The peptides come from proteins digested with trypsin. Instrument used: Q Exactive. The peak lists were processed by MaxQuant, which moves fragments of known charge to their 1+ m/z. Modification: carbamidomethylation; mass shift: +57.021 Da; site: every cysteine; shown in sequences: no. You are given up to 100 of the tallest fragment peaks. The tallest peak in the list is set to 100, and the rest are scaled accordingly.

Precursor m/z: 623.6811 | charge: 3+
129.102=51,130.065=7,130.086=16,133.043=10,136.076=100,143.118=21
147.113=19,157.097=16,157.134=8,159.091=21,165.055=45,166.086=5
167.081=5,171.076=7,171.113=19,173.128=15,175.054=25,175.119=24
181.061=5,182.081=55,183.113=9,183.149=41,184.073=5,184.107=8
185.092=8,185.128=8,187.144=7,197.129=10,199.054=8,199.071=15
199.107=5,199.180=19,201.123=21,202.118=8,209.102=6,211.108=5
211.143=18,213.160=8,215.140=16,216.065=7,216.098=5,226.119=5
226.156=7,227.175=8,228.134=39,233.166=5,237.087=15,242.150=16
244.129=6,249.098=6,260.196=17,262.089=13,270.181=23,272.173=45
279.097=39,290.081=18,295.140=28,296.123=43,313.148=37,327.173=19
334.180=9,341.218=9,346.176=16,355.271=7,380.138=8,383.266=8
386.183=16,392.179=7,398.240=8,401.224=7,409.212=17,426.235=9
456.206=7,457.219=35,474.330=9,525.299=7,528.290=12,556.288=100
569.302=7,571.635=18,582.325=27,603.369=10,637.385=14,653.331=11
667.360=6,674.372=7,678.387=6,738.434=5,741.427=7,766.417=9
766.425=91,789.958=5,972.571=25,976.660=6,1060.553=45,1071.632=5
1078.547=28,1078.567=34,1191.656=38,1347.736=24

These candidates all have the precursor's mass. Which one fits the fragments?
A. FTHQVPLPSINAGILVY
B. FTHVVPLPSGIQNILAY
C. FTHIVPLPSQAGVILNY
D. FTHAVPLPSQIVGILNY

Which one? D, FTHAVPLPSQIVGILNY. b and y ions matched to peaks: 2 for A, 2 for B, 8 for C and 14 for D.

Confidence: secure
Peak identities: 136.076 [immonium Y]; 182.081 [y1]; 270.181 [int. IVG]; 279.097 [y2-NH3]; 295.140 [int. PSQ-H2O]; 296.123 [y2]; 313.148 [int. PSQ]; 327.173 [b6++]; 341.218 [int. QIV]; 383.266 [int. IVGI]; 386.183 [b3]; 392.179 [y3-NH3]; 398.240 [int. QIVG]; 409.212 [y3]; 426.235 [int. LPSQ]; 457.219 [b4]; 525.299 [int. PSQIV]; 528.290 [a5]; 556.288 [b5]; 582.325 [int. PSQIVG]; 653.331 [b6]; 674.372 [b13++]; 678.387 [y6]; 738.434 [a7]; 766.425 [b7]; 1060.553 [b10-H2O]; 1078.567 [b10]; 1191.656 [b11]; 1347.736 [b13]